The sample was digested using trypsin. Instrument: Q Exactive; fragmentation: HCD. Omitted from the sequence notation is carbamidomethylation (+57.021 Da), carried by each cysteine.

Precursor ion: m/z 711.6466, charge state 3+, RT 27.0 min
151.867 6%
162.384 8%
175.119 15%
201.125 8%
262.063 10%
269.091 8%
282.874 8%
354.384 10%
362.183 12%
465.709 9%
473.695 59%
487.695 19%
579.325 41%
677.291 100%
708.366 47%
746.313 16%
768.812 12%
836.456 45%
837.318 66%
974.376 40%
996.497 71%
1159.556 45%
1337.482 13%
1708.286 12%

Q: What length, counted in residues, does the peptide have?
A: Its length is 16 residues.

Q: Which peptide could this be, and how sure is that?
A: (+42.01)-AERYDCHYCKESLFGR [0.99]

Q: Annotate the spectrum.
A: b5+ 677.291; y8+ 996.497; b6+ 837.318; y6+ 708.366; y9+ 1159.556; y7+ 836.456; y5+ 579.325; b7+ 974.376; b7++ 487.695; y1+ 175.119; y3-NH3+ 362.183; internal SL 201.125

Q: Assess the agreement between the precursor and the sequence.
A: Calc. m/z 711.6474, error -1.1 ppm.

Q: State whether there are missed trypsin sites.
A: 2: after R3 and K10.

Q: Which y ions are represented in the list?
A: y1, y5, y6, y7, y8 and y9.